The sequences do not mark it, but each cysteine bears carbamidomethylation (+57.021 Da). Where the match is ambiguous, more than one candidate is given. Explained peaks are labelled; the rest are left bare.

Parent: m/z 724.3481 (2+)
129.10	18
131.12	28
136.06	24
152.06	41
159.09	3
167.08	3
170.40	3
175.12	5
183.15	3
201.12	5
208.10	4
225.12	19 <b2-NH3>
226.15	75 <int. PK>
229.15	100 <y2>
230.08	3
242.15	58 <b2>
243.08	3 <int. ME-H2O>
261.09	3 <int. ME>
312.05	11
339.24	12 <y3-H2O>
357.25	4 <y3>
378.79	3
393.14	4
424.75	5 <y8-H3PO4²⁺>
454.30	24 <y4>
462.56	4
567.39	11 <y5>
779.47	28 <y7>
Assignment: LQMES[+79.9663]PDLPKPL 99%
Mods: phosphorylation on S5
Monoisotopic mass: 1446.6830 Da
Share of listed intensity explained: 68%
Backbone bonds with an ion: 6 of 11
Source protein: Cyclin-dependent kinase 18 (CDK18, Q07002)
Location: 113-124
Taxon: Homo sapiens
Measured neutral mass: 1446.682 Da
Specificity: one end was not made by the enzyme

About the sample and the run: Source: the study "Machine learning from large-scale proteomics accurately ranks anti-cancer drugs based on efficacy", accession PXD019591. The sample material stems from Homo sapiens. The sample: material: cancer cell line. For digestion, trypsin was used. Measured on Q Exactive Plus.